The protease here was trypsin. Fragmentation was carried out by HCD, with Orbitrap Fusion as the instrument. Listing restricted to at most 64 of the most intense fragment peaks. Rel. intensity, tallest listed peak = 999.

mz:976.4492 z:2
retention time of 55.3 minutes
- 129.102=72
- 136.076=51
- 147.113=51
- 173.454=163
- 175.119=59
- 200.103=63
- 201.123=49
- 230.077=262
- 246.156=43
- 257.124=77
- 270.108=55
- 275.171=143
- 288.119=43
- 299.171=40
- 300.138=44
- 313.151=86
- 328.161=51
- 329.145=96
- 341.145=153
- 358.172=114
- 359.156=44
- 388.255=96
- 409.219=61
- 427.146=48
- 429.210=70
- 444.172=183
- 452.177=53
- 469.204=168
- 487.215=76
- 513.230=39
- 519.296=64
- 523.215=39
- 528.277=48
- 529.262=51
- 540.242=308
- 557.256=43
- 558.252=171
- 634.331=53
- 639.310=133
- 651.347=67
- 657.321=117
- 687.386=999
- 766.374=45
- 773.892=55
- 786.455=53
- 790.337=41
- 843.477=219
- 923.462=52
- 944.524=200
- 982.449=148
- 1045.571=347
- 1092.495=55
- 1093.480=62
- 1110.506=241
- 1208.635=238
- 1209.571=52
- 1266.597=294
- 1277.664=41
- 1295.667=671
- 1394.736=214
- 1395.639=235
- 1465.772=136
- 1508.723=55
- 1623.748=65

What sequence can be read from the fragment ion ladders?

Since the precursor at m/z 976.4492 has charge 2+, its neutral mass is 1950.884 Da.

y series, read from the C-terminus, starting from water plus a proton (19.018):
y1 175.119: +156.101 = R
y2 246.156: +71.037 = A
y3 409.219: +163.063 = Y
y5 651.347: +242.128 = a gap, perhaps E + L/I, or K + N
y6 766.374: +115.027 = D
y8 982.449: +216.075 = a gap, perhaps D + T, or E + S
y9 1110.506: +128.057 = Q
y10 1209.571: +99.065 = V
y11 1266.597: +57.026 = G
y12 1395.639: +129.042 = E
y13 1508.723: +113.084 = L/I
y14 1623.748: +115.025 = D
Whole peptide (MH+) minus the last y ion: 328.14 = a gap that this step does not resolve

b series | from N-terminus | start H+ (1.007):
b2 230.077: +229.070 = a gap, perhaps D + N
b3 329.145: +99.068 = V
b4 444.172: +115.027 = D
b5 557.256: +113.084 = L/I

These singly charged ions give only part of the sequence: [229.070 Da]VDLEGVQ[216.075 Da]D[242.128 Da]YAR. Leu and Ile weigh the same, so both are written L.

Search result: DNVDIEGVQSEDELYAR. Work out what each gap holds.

229.070: DN, 229.070 by calculation
216.075: SE, 216.075 by calculation
242.128: EL, 242.127 by calculation
Its calculated mass is 1950.881 Da, and the precursor gives 1950.884.

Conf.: 0.99
Identified fragments: 175.119 is y(1); 246.156 is y(2); 409.219 is y(3); 651.347 is y(5); 766.374 is y(6); 982.449 is y(8); 1110.506 is y(9); 1209.571 is y(10); 1266.597 is y(11); 1395.639 is y(12); 1508.723 is y(13); 1623.748 is y(14); 230.077 is b(2); 329.145 is b(3); 444.172 is b(4); 557.256 is b(5); 1092.495 is y(9)-H2O; 1093.480 is y(9)-NH3; 427.146 is b(4)-NH3; 529.262 is a(5); 136.076 is imm. Y
Likely interfering peptide: ETGAQAVSYTTGVPAMIGAK [z=2] - 147.113 is y(1); 275.171 is y(3); 288.119 is b(3); 359.156 is b(4); 388.255 is y(4); 487.215 is b(5); 519.296 is y(5); 558.252 is b(6); 657.321 is b(7); 687.386 is y(7); 786.455 is y(8); 843.477 is y(9); 944.524 is y(10); 1045.571 is y(11); 1208.635 is y(12); 1295.667 is y(13); 1394.736 is y(14); 1465.772 is y(15)